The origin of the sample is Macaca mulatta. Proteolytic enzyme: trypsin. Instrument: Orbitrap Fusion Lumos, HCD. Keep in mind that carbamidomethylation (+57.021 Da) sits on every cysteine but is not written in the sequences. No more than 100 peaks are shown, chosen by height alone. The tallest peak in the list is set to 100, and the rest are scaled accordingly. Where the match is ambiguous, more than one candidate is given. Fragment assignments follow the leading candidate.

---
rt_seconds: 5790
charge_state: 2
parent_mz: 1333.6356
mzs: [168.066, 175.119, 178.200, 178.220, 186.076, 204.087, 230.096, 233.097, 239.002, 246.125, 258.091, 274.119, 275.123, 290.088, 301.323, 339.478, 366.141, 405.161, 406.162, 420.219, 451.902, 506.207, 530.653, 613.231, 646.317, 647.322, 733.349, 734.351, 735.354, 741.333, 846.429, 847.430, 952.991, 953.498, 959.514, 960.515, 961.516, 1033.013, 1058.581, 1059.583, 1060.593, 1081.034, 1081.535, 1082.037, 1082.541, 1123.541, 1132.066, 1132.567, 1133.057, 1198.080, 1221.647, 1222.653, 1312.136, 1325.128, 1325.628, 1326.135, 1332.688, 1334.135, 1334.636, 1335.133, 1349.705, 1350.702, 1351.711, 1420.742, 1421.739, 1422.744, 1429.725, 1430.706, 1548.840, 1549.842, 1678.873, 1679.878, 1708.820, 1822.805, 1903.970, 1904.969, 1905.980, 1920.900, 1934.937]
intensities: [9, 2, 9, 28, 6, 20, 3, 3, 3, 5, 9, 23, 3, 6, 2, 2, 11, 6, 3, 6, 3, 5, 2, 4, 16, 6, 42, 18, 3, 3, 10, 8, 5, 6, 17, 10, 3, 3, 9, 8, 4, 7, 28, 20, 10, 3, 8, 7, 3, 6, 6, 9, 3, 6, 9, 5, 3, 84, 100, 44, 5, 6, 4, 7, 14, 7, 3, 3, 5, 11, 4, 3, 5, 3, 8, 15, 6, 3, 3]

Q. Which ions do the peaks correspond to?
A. 175.119: y1; 420.219: y4; 646.317: y6; 733.349: y7; 846.429: y8; 959.514: y9; 1058.581: y10; 1221.647: y11; 1349.705: y12; 1420.742: y13; 1548.840: y14; 1903.970: y17; 1081.034: y19 2+; 274.119: b2; 405.161: b3; 506.207: b4; 246.125: a2; 1325.128: p-NH3 2+; 230.096: int(PC-CO); 233.097: int(MT); 258.091: int(PC); 613.231: int(PCPEE); 275.123: b2 isotope; 406.162: b3 isotope; 647.322: y6 isotope; 734.351: y7 isotope; 735.354: y7 2nd isotope; 847.430: y8 isotope; 960.515: y9 isotope; 961.516: y9 2nd isotope; 1059.583: y10 isotope; 1060.593: y10 2nd isotope; 1325.628: p-NH3 2+ isotope; 1326.135: p-NH3 2+ 2nd isotope; 1350.702: y12 isotope; 1351.711: y12 2nd isotope; 1904.969: y17 isotope; 1905.980: y17 2nd isotope

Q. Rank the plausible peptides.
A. SWMTPCPEEKAQYVLISPEASSR
How sure: near certain, 99%

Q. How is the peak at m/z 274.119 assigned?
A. That's b2 at m/z 274.119, in other words the first 2 residues (SW), charge 1+.

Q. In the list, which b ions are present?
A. b2, b3 and b4.

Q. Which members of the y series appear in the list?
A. y1, y4, y6, y7, y8, y9, y10, y11, y12, y13, y14, y17 and y19.